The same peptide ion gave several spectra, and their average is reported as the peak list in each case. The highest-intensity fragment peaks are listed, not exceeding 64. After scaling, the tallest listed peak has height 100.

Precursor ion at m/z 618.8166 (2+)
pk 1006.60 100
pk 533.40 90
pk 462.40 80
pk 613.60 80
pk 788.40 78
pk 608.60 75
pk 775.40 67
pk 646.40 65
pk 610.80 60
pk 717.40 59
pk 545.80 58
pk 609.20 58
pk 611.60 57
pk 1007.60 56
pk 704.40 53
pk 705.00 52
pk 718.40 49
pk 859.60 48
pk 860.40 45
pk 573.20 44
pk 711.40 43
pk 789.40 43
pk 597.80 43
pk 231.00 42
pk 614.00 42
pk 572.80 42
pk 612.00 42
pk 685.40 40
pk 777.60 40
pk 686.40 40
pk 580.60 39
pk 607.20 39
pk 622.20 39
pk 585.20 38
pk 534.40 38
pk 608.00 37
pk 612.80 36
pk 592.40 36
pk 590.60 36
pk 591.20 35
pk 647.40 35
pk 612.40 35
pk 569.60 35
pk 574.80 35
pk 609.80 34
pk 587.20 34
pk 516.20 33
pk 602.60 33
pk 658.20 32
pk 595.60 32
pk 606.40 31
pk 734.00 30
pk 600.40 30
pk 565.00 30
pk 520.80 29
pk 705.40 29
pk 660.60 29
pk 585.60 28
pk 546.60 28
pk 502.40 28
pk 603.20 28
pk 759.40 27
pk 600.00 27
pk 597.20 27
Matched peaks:
y3 462.40
y4 533.40
y5 646.40
y6 717.40
y7 788.40
y8 859.60
y9 1006.60
b2 231.00
b6 591.20
b7 704.40
b8 775.40
b5-H2O 502.40
y4 M+1 534.40
y5 M+1 647.40
y7 M+1 789.40
y9 M+1 1007.60
Interpretation: TEFAAALAWEK
Est. probability: 99%
Next best: -
Modified residues: none | Formula: C58H85N13O17 | Explained intensity: 33% | Cleavages seen: 7 of 10

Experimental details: The sample material stems from Danio rerio. The fragmentation method was CID. Fragment tolerance: 0.5 m/z.